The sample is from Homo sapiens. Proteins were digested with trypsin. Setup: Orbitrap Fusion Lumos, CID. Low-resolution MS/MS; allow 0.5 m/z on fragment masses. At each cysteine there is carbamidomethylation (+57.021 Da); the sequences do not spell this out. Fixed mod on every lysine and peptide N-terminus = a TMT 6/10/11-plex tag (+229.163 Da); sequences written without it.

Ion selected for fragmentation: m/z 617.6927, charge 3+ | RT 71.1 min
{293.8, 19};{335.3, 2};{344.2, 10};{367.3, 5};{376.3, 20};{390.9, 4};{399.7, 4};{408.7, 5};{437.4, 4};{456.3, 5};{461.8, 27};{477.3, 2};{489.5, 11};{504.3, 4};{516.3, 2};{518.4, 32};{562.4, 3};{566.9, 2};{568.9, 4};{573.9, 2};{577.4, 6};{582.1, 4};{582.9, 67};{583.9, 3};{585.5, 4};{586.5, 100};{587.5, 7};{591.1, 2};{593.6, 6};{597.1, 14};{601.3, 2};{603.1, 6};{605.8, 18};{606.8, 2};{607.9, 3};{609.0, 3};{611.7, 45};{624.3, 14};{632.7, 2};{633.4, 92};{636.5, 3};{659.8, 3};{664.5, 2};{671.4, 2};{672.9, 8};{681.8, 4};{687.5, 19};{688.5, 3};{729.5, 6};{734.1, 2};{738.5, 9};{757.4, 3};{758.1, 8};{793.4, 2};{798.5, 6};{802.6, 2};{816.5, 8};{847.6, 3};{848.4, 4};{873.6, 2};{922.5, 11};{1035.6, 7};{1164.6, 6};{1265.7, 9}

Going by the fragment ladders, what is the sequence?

The precursor at m/z 617.6927 with charge 3+ has a neutral mass of 1850.056 Da.

y-ion ladder, read starting at the C-terminus, from H2O plus a proton (19.018):
y1 376.3: +357.3 = K(+229.16)
y2 489.5: +113.2 = L/I
y3 586.5: +97.0 = P
y4 687.5: +101.0 = T
y5 816.5: +129.0 = E
Final y -> MH+: 1034.6 = residues not identified by this step

b series, reading in from the N-terminus, initial value a proton (1.007):
b1 367.3: +366.3 = H with the terminal +229.16
b3 577.4: +210.1 = perhaps L/I + P (order unknown)
b4 664.5: +87.1 = S
b5 793.4: +128.9 = E
b6 922.5: +129.1 = E
b7 1035.6: +113.1 = L/I
b8 1164.6: +129.0 = E
b9 1265.7: +101.1 = T
Remainder from the last b ion to MH+ minus water: 567.4 = residues not identified by this step

Sequence with mass gaps: H[210.1]SEELETPLK. Any L could be I.

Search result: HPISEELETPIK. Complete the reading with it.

210.1 Da is PI, whose residues add up to 210.137.
Calculated mass 1850.056 Da; observed 1850.056 Da.

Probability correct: 99%
Peak labels: 376.3 (y1) | 489.5 (y2) | 586.5 (y3) | 293.8 (y3^2) | 687.5 (y4) | 344.2 (y4^2) | 816.5 (y5) | 367.3 (b1) | 577.4 (b3) | 664.5 (b4) | 793.4 (b5) | 922.5 (b6) | 461.8 (b6^2) | 1035.6 (b7) | 518.4 (b7^2) | 1164.6 (b8) | 582.9 (b8^2) | 1265.7 (b9) | 633.4 (b9^2) | 681.8 (b10^2) | 738.5 (b11^2) | 798.5 (y5-18) | 573.9 (b8-18^2) | 624.3 (b9-18^2) | 672.9 (b10-18^2) | 729.5 (b11-18^2) | 611.7 (precursor-18^3) | 587.5 (y3 isotope) | 688.5 (y4 isotope)